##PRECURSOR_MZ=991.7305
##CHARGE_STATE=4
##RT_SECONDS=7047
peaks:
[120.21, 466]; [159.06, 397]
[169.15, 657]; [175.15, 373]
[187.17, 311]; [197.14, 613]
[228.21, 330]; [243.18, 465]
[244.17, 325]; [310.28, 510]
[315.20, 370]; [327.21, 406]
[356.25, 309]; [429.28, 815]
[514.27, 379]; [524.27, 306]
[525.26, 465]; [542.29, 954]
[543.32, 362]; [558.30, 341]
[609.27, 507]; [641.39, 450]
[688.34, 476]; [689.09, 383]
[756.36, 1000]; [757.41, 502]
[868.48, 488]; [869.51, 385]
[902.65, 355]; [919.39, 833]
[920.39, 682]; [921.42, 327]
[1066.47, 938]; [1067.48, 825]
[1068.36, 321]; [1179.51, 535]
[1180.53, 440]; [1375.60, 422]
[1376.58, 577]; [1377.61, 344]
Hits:
* SVQNIVNINESNLQQTLEQSM[Oxidation]TTPVLFYFW[Dioxidation]SER [low, 40%]
Fragment matches: y1 at 175.15 | y4 at 609.27 | y5 at 756.36 | y6 at 919.39 | y7 at 1066.47 | y8 at 1179.51 | y10 at 1375.60 | y10^2 at 688.34 | b2 at 187.17 | b3 at 315.20 | b4 at 429.28 | b5 at 542.29 | b6 at 641.39 | b8 at 868.48 | b2-18 at 169.15 | b5-18 at 524.27 | b5-17 at 525.26 | a2 at 159.06 | imm. F at 120.21 | b5 M+1 at 543.32 | y5 M+1 at 757.41 | y8 M+1 at 1180.53

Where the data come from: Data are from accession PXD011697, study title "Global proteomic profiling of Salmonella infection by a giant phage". The sample: organism: Salmonella enterica serovar Typhimurium; material: cells; medium: M9CA medium with glucose. The peptides result from digestion with trypsin. What were the spectra measured on? Orbitrap Fusion Lumos. The fragment scans are low resolution (about ±0.5 m/z).